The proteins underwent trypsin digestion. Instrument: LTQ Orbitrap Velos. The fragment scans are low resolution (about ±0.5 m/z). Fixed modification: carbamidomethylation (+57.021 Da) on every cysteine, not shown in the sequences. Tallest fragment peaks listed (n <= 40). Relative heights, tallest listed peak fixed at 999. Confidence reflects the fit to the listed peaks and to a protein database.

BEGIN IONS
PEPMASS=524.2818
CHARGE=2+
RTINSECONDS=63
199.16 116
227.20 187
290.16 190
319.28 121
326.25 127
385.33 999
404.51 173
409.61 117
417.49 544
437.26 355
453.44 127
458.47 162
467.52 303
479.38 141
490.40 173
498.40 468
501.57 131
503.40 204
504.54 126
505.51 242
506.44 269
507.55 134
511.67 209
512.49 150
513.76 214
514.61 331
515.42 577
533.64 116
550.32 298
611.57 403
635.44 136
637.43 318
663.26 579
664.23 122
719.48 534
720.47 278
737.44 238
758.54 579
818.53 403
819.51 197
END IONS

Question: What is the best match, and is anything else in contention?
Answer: CEFLIPIR
Match confidence: 98%

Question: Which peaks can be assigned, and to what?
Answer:
mz,ion
290.16,b2
385.33,y3
437.26,b3
498.40,y4
515.42,precursor-18^2+
550.32,b4
611.57,y5
635.44,a5
663.26,b5
664.23,b5 isotope
758.54,y6

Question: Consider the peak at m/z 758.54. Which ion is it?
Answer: The peak at m/z 758.54 is y6: the last 6 residues (FLIPIR), charge 1+.

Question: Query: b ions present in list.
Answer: b2, b3, b4 and b5.

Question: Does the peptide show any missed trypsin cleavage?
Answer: Count: 0.